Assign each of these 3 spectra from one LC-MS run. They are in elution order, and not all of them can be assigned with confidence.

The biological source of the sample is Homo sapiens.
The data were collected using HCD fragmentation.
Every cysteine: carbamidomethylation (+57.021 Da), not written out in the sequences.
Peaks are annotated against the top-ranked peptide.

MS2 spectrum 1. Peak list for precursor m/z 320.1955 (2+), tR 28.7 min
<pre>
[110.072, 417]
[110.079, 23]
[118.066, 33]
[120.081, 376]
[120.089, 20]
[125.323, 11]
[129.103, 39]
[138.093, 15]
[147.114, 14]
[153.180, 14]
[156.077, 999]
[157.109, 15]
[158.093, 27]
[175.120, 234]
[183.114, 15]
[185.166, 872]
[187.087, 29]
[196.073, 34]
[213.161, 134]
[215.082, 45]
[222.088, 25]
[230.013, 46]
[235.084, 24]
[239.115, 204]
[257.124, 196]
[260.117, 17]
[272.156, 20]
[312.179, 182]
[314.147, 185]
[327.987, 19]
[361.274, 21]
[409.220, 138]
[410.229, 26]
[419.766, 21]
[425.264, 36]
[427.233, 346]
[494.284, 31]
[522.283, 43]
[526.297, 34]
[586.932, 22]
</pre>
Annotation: 110.072 (imm(H)), 156.077 (y1), 185.166 (a2), 213.161 (b2), 239.115 (y2-H2O), 257.124 (y2), 314.147 (y3), 409.220 (y4-H2O), 427.233 (y4), 526.297 (y5)
Assignment: LVLGTH
P(correct): 70%
Other possibilities: LVIGTH (30%)

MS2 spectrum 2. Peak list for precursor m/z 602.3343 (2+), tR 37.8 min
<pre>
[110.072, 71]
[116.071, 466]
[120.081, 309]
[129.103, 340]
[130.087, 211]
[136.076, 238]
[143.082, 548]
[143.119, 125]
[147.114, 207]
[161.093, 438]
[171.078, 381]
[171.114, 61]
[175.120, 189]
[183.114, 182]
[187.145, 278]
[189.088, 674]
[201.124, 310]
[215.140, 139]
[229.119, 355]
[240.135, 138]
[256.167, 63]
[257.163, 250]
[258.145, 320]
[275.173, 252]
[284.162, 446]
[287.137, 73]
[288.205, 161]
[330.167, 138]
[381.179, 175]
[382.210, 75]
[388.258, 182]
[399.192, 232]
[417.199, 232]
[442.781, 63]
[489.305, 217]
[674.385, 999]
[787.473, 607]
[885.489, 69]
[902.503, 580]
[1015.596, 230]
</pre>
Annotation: 129.103 (y1-H2O), 130.087 (y1-NH3), 147.114 (y1), 161.093 (a2), 171.078 (b2-H2O), 187.145 (int. TL-CO), 189.088 (b2), 201.124 (int. LD-CO), 215.140 (int. TL), 229.119 (int. LD), 257.163 (y2-H2O), 258.145 (y2-NH3), 275.173 (y2), 284.162 (b3-H2O), 287.137 (int. ANT), 330.167 (int. TLD), 388.258 (y3), 399.192 (b4-H2O), 417.199 (b4), 489.305 (y4), 674.385 (y6), 787.473 (y7), 902.503 (y8)
Assignment: STLDLANTLQK
P(correct): 99%
Other possibilities: nothing close
Calculated mass: 1202.6507 Da
Mass error: +2.8 ppm

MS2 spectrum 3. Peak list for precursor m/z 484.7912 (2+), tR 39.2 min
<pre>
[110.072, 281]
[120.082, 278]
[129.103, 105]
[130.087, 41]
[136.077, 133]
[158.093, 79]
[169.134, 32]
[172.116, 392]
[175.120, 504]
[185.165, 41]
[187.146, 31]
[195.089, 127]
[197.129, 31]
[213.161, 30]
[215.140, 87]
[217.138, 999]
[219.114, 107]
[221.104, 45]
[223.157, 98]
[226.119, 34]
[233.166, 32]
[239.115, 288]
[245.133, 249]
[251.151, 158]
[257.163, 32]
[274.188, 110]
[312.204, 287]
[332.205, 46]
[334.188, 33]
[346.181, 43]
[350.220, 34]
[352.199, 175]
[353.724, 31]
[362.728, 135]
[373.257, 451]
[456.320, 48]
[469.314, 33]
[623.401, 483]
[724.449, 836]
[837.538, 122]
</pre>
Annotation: 110.072 (imm(H)), 158.093 (y1-NH3), 175.120 (y1), 185.165 (int. LV-CO), 187.146 (int. LT-CO), 197.129 (int. LT-H2O), 213.161 (int. LV), 215.140 (int. LT), 217.138 (a2), 221.104 (int. TH-H2O), 223.157 (int. HL-CO), 239.115 (int. TH), 245.133 (b2), 251.151 (int. HL), 257.163 (y2-NH3), 274.188 (y2), 312.204 (y5++), 334.188 (int. LTH-H2O), 346.181 (b3), 350.220 (int. HLV), 352.199 (int. LTH), 353.724 (y6-H2O++), 362.728 (y6++), 373.257 (y3), 469.314 (y4-NH3), 623.401 (y5), 724.449 (y6), 837.538 (y7)
Assignment: MLTHLVVR
P(correct): 99%
Other possibilities: nothing close
Calculated mass: 967.5637 Da
Mass error: +4.3 ppm